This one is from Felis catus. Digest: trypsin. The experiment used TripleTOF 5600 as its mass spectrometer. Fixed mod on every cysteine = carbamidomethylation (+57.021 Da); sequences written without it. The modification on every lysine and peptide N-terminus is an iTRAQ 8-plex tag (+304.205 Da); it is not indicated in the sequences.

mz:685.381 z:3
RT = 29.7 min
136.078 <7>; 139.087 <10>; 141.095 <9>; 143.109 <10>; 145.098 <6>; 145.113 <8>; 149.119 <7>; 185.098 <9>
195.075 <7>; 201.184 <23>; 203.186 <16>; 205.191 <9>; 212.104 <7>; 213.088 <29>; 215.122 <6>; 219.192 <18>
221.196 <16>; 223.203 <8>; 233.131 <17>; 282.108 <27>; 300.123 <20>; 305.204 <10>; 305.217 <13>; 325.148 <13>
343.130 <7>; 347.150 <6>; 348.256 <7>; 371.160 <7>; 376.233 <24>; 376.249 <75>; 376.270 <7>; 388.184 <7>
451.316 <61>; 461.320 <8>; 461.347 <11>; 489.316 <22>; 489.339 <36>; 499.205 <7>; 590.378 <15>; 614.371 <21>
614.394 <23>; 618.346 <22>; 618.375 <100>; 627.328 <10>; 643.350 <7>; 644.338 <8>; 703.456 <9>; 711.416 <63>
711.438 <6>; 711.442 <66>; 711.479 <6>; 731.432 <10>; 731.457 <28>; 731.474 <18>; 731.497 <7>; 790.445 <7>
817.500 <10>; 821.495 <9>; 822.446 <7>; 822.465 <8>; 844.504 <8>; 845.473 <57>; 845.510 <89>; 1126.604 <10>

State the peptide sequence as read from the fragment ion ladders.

The precursor at m/z 685.381 with charge 3+ has a neutral mass of 2053.121 Da.

For the y series, read from the C-terminus and start from water plus a proton (19.018):
y1 451.316: +432.298 = K(+304.21)
y2 614.371: +163.055 = Y
y3 711.438: +97.067 = P
MH+ minus the last y ion: 1342.69 = a gap that this step does not resolve

b fragments, read from the N-terminus, starting with one proton (1.007):
b1 376.249: +375.242 = A with the terminal +304.21
b2 489.339: +113.090 = L/I
b3 618.375: +129.036 = E
b4 731.457: +113.082 = L/I
b5 845.510: +114.053 = N

Joining the ladders at b 845.510 and y 711.438: 498.19 = a gap that this step does not resolve

Sequence with mass gaps: ALELN[gap 498.19]PYK. I and L are not distinguished.

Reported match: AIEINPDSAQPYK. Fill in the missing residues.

498.19: PDSAQ, 498.207 by calculation
Total: 2053.131 Da calculated, 2053.121 Da from the precursor.

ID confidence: 99%
Assigned peaks: y1 +K = 451.316; y2 +Y = 614.371; y3 +P = 711.438; b1 +A = 376.249; b2 +I = 489.339; b3 +E = 618.375; b4 +I = 731.457; b5 +N = 845.510; y4-NH3 = 822.465; b8-H2O = 1126.604; a1 = 348.256; a2 = 461.347; a3 = 590.378; imm(Y) = 136.078